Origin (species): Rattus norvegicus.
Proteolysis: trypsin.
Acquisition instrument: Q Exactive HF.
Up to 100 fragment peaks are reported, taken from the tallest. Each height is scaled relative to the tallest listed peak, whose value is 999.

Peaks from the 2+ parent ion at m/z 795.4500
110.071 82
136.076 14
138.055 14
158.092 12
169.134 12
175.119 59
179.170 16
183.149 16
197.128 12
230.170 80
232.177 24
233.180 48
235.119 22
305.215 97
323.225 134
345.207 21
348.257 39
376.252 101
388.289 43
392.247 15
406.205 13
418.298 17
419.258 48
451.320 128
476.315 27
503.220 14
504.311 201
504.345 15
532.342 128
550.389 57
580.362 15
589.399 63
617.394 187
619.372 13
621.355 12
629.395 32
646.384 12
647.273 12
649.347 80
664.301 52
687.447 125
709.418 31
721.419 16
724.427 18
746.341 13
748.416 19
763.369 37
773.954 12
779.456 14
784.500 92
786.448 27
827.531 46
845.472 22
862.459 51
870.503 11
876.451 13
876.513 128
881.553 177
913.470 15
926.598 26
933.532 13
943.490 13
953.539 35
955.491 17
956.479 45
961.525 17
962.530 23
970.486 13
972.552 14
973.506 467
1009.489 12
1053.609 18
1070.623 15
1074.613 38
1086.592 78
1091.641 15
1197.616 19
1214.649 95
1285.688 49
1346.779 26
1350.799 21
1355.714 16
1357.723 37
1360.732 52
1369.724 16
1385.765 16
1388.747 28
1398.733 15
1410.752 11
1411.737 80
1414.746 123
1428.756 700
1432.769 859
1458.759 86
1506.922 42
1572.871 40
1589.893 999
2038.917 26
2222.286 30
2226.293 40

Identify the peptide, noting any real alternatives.
#1 [+304.2071]-AQIPIVGSNGSSR (confidence 99%)

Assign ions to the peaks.
| m/z | ion |
|---|---|
| 158.092 | y_1-NH3+ |
| 175.119 | y_1+ |
| 305.215 | cleaved tag |
| 348.257 | a_1+ |
| 376.252 | b_1+ |
| 406.205 | y_4+ |
| 476.315 | a_2+ |
| 503.220 | y_5-NH3+ |
| 504.311 | b_2+ |
| 589.399 | a_3+ |
| 617.394 | b_3+ |
| 647.273 | y_7-NH3+ |
| 664.301 | y_7+ |
| 746.341 | y_8-NH3+ |
| 763.369 | y_8+ |
| 786.448 | p-H2O++ |
| 827.531 | b_5+ |
| 876.451 | y_9+ |
| 926.598 | b_6+ |
| 955.491 | y_10-H2O+ |
| 956.479 | y_10-NH3+ |
| 973.506 | y_10+ |
| 1086.592 | y_11+ |
| 1197.616 | y_12-NH3+ |
| 1214.649 | y_12+ |
| 1589.893 | p+ |

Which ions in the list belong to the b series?
b1, b2, b3, b5 and b6.

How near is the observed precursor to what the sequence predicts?
The error is -0.2 ppm relative to the theoretical m/z of 795.4502.